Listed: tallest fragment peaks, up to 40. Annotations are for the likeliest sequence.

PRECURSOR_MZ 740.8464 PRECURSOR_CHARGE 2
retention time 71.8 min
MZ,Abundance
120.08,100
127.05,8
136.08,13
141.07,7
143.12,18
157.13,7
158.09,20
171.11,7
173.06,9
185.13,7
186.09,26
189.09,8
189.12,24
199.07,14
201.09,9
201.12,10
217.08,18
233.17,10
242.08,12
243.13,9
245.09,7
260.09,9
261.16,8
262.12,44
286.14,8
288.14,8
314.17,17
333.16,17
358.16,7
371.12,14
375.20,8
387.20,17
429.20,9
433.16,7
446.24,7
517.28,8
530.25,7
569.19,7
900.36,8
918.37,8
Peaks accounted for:
ion	m/z
y2 +AV	189.12
b2 +GD	173.06
b3 +S	260.09
b9	918.37
y2-18	171.11
y3-17	286.14
b3-18	242.08
b4-18	371.12
b9-18	900.36
int. LEA	314.17
int. FNA	333.16
int. DLE	358.16
int. LFN	375.20
int. DLEA	429.20
int. DSET	433.16
int. ALFN	446.24
F immonium	120.08
Best match: GDSETDLEALFNAV (fair)

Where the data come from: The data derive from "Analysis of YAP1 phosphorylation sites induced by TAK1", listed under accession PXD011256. The specimen is from Homo sapiens. Conditions of this sample: strain: HEK293T; material: cells; genotype: Flag-YAP with HA-TAK1 kinase-dead overexpression; extract: anti-Flag immunoprecipitate (YAP). The protein sample was treated with trypsin for digestion. These are HCD spectra acquired on LTQ Orbitrap Elite.